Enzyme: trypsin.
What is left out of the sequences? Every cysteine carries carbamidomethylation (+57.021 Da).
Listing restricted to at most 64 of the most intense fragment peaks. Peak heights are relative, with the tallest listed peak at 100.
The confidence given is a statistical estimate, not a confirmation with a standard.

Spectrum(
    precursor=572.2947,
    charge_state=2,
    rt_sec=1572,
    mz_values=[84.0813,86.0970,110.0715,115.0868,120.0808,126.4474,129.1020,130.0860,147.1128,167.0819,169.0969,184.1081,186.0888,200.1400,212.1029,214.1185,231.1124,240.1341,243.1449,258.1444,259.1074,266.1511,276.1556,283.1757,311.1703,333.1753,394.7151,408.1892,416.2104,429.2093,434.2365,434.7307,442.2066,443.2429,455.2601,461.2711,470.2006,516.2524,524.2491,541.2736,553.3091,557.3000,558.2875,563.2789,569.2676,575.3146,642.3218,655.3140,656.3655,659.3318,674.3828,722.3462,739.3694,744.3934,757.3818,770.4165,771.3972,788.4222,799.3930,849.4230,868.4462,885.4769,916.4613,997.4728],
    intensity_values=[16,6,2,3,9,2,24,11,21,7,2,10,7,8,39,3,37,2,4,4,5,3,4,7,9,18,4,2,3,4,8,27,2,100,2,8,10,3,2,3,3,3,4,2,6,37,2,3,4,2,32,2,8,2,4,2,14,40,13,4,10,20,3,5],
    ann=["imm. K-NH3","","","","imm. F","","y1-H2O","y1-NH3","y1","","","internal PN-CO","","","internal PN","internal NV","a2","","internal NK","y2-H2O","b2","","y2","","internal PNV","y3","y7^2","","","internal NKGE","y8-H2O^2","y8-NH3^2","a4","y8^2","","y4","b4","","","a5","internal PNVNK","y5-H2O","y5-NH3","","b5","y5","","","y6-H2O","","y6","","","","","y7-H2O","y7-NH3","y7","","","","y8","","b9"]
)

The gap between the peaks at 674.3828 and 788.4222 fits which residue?
The gap is 114.0394, which matches asparagine (N), residue mass 114.0429.

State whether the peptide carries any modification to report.
Yes. Modification(s): cyclisation to pyroglutamate on the N-terminus.

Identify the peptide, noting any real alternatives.
[-17.0265]-QFPNVNKGEK
Certainty: secure

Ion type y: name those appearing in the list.
y1, y2, y3, y4, y5, y6, y7 and y8.

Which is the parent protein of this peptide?
Uncharacterized protein (SMACR_08187, A0A8S8ZLK3), residues 230 to 239.